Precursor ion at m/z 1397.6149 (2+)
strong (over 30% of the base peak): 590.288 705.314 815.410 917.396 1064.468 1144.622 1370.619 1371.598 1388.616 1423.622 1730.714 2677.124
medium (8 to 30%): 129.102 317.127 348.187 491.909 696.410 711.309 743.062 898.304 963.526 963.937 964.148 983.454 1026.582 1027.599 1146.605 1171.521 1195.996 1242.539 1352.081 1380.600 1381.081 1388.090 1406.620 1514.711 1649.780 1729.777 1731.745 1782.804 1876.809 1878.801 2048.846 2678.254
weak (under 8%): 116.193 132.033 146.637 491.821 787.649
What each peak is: 348.187 [y3 +NSK] | 590.288 [y5 +NQ] | 705.314 [y6 +D] | 917.396 [y8 +PD] | 1064.468 [y9 +F] | 1423.622 [y12 +PFD] | 317.127 [b3 +MGQ] | 1171.521 [b12] | 1242.539 [b13 +A] | 1370.619 [b14 +Q] | 1729.777 [b17 +PFD] | 1876.809 [b18 +F] | 129.102 [y1-18] | 1388.090 [parent-18(2+)] | 1388.616 [parent-17(2+)]
Best candidate: MGQAGSTISNSHAQPFDFPDDNQNSK via the M+1 peak
Assignment confidence: 0.90
Modified residues: none
Theoretical neutral mass: 2792.2096 Da
Intensity explained: 53%
Bond coverage: 9 of 25
Precursor neutral mass: 2793.215 Da (M+1 peak)
Residues the ladder does not order: M1-Q3, A4-H12, P15-D17, P19-D20, N22-Q23, N24-K26

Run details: The sample originates from Homo sapiens. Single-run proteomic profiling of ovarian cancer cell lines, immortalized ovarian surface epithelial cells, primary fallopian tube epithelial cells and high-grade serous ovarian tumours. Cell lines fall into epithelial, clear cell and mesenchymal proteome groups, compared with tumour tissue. Proteins were digested with trypsin. The peptide ions were fragmented by HCD.